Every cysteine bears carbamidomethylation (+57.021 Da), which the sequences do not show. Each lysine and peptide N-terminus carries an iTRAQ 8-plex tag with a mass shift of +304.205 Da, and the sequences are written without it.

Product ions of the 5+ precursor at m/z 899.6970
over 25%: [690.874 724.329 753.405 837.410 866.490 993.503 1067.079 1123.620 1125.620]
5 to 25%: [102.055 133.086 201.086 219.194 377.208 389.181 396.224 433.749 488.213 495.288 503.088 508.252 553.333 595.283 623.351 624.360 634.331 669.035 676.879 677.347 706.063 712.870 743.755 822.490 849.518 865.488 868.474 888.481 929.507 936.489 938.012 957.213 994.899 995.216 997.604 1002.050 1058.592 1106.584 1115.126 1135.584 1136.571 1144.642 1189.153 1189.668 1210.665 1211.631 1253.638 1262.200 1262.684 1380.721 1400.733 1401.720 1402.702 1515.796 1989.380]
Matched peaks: y4 (508.252), y5 +S (595.283), y6 +E (724.329), y7 +L (837.410), y8 +V (936.489), y9 +G (993.503), y10 +I (1106.584), y11 +F (1253.638), y12 +F (1400.733), b2 +TF (553.333), b3 +A (624.360), b4 +E (753.405), b5 +I (866.490), b8 +PN(deam)G (1135.584), b14^2 (1067.079), b15^2 +I (1123.620), y9-CH4SO (929.507), b15-NH3^2 (1115.126), int AE (201.086), int PAGGL (396.224), int PN(deam)GFA (488.213), int PAGGLV (495.288), Imm-E (102.055)
Best candidate: TFAEIPN(deam)GFAAFKEIPAGGLVQLLFFIGVLESSVM(ox)R
Posterior probability: 0.85
Modified residues: deamidation on N7 and oxidation on M35; Formula: C197[13C]14H329N47[15N]2O56S; Calculated mass: 4493.4534 Da; Mass error: -1.1 ppm; Bonds covered: 16 of 35; Residues whose order the peaks leave open: T1-F2, P6-G8, F9-E14, P16-L24, S33-R36

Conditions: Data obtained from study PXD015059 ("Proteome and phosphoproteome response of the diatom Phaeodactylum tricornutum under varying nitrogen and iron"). The sample analysed here came from Phaeodactylum tricornutum. Digestion of the proteins employed trypsin. Analysis was carried out on LTQ Orbitrap Velos.